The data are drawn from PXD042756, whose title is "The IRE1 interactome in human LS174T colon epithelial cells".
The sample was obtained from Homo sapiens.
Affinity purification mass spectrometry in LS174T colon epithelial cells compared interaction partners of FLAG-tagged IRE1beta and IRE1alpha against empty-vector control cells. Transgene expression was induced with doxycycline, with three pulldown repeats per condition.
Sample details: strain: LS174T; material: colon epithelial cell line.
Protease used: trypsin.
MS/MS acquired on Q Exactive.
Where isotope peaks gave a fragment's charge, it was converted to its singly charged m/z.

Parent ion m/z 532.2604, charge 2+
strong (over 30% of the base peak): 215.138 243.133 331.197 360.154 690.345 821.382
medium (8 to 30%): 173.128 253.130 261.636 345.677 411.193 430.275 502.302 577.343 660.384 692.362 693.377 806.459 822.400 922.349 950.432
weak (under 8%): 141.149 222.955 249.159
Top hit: IEMPFDPSK - 99%
PTMs: none; Elemental formula: C48H74N10O15S; Precursor mass error: +0.6 ppm; Matched intensity: 72%; From protein: Filamin-B (FLNB, O75369); Position in protein: 1127-1135; Organism: Homo sapiens; Cleavage: one end was not made by the enzyme
Peaks accounted for:
m/z 215.138: a2+
m/z 243.133: b2+
m/z 331.197: y3+
m/z 345.677: y6++
m/z 360.154: internal PFD
m/z 411.193: y7++
m/z 690.345: y6+
m/z 821.382: y7+
m/z 950.432: y8+